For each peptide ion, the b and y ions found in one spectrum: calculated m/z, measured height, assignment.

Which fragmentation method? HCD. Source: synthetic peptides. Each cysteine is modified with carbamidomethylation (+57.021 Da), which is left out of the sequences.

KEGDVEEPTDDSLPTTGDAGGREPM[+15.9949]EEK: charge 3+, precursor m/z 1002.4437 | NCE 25
147.113 11 y1
258.145 12 b2
276.155 15 y2
405.198 5 y3
430.193 29 b4
524.740 6 y9^2+
529.262 13 b5
560.259 44 y10^2+
646.283 6 y12^2+
649.286 13 y5
658.304 21 b6
696.807 8 y13^2+
708.312 6 b13^2+
787.347 65 b7
795.857 100 y15^2+
852.399 9 y16^2+
895.915 30 y17^2+
953.428 25 y18^2+
985.447 8 b9
991.451 7 y8
1048.473 7 y9
1100.474 15 b10
1109.992 68 y21^2+
1119.510 12 y10
1174.513 18 y22^2+
1179.022 9 b23^2+
1215.501 13 b11
1239.035 11 y23^2+
1288.569 14 y24^2+
1291.558 11 y12
1302.533 13 b12
1365.588 7 b26^2+
1374.593 13 y26^2+
1415.617 29 b13
1430.109 10 b27^2+
1439.114 8 y27^2+
1590.706 20 y15

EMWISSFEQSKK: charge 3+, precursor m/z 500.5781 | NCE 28
147.113 5 y1
245.653 1 y4^2+
261.090 4 b2
275.208 1 y2
310.174 1 y5^2+
362.240 2 y3
383.708 10 y6^2+
427.224 15 y7^2+
447.170 1 b3
470.740 100 y8^2+
490.298 5 y4
527.282 56 y9^2+
619.341 11 y5
620.322 53 y10^2+
677.311 1 b11^2+
685.842 4 y11^2+
766.409 9 y6
853.441 9 y7
940.473 31 y8
1053.557 4 y9

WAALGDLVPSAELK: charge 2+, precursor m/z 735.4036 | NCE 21
147.113 3 y1
258.124 44 b2
260.197 6 y2
329.161 70 b3
389.239 3 y3
442.245 36 b4
460.277 1 y4
499.266 9 b5
547.309 2 y5
571.327 2 y11^2+
606.845 18 y12^2+
614.293 12 b6
642.364 2 y13^2+
644.361 100 y6
727.377 36 b7
743.430 34 y7
826.446 34 b8
856.514 16 y8
923.499 1 b9
971.541 17 y9
1010.531 1 b10
1028.562 72 y10
1081.568 1 b11
1141.646 24 y11
1210.610 2 b12
1212.683 26 y12
1283.721 4 y13
1323.694 1 b13

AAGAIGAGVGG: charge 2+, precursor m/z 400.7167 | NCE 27
133.061 100 y2
143.081 15 b2
200.103 26 b3
232.129 8 y3
271.140 49 b4
289.151 5 y4
384.224 13 b5
417.209 15 y6
441.246 5 b6
512.283 7 b7
530.293 8 y7
569.304 38 b8
668.373 5 b9

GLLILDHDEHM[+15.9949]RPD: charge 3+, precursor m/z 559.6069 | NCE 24
134.045 2 y1
171.113 22 b2
231.098 7 y2
284.197 39 b3
336.150 1 y5^2+
387.199 2 y3
397.281 8 b4
400.671 7 y6^2+
458.185 1 y7^2+
510.365 1 b5
526.714 15 y8^2+
534.234 3 y4
572.293 2 b10^2+
584.228 28 y9^2+
625.392 1 b6
640.770 100 y10^2+
671.293 1 y5
697.312 99 y11^2+
753.854 84 y12^2+
800.336 1 y6
877.478 3 b8
915.362 2 y7

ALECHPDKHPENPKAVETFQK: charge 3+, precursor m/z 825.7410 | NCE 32
147.113 55 y1
185.128 32 b2
275.171 30 y2
314.171 18 b3
523.287 23 y4
611.261 77 b5
652.330 19 y5
657.798 18 b11^2+
694.364 66 y12^2+
714.820 24 b12^2+
762.894 27 y13^2+
822.436 40 y7
823.340 29 b7
932.981 100 y16^2+
951.435 26 b8
976.968 20 b17^2+
1001.511 22 y17^2+
1027.492 20 b18^2+
1047.583 56 y9
1101.026 33 b19^2+
1161.626 23 y10
1314.590 18 b11
1387.722 39 y12

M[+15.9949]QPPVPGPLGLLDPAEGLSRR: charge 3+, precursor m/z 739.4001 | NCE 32
175.119 11 y1
276.101 18 b2
294.682 3 y5^2+
373.154 7 b3
443.249 64 y8^2+
500.762 2 y9^2+
569.275 3 b5
588.358 3 y5
642.357 4 y12^2+
747.425 4 y14^2+
775.936 5 y15^2+
824.462 100 y16^2+
873.997 8 y17^2+
885.490 47 y8
922.523 35 y18^2+
971.049 96 y19^2+
1000.517 2 y9

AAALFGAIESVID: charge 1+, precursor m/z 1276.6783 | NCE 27
214.119 11 b3
327.203 15 b4
474.271 13 b5
531.293 35 b6
562.272 9 y5
602.330 100 b7
715.414 47 b8
844.456 30 b9
931.488 15 b10
1030.557 14 b11
1143.641 26 b12

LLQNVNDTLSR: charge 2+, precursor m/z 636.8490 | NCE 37
175.119 24 y1
227.175 24 b2
262.151 22 y2
355.234 9 b3
375.235 15 y3
402.714 1 y7^2+
469.277 4 b4
476.283 81 y4
568.345 2 b5
591.310 31 y5
705.353 100 y6
804.421 50 y7
918.464 94 y8
1046.522 51 y9
1159.607 6 y10

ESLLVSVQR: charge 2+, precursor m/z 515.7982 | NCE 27
175.119 5 y1
217.082 10 b2
294.677 1 y5^2+
303.178 7 y2
330.166 18 b3
351.219 2 y6^2+
402.246 9 y3
407.761 2 y7^2+
443.250 8 b4
489.278 100 y4
542.318 2 b5
588.346 98 y5
701.430 42 y6
814.515 12 y7
901.547 2 y8

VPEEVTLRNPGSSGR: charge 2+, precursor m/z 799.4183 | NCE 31
175.119 38 y1
197.128 16 b2
455.214 31 b4
560.279 50 y6
572.315 90 y11^2+
636.836 100 y12^2+
674.322 63 y7
701.358 38 y13^2+
749.884 66 y14^2+
924.515 20 b8
1038.558 33 b9
1423.718 15 b14

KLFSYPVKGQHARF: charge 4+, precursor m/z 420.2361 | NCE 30
166.086 1 y1
242.186 1 b2
265.645 4 y4^2+
322.187 4 y2
347.198 37 y9^3+
358.185 5 y6^2+
368.705 1 b6^2+
389.255 3 b3
393.224 11 y3
401.552 2 y10^3+
422.233 43 y7^2+
429.240 1 b11^3+
430.563 1 y11^3+
471.767 25 y8^2+
476.287 19 b4
479.586 4 y12^3+
517.281 2 y13^3+
520.293 100 y9^2+
530.283 7 y4
601.825 11 y10^2+
639.350 10 b5
645.341 18 y11^2+
658.342 3 y5
715.363 22 y6
718.875 6 y12^2+
736.403 1 b6
843.458 13 y7
942.527 2 y8
1039.580 2 y9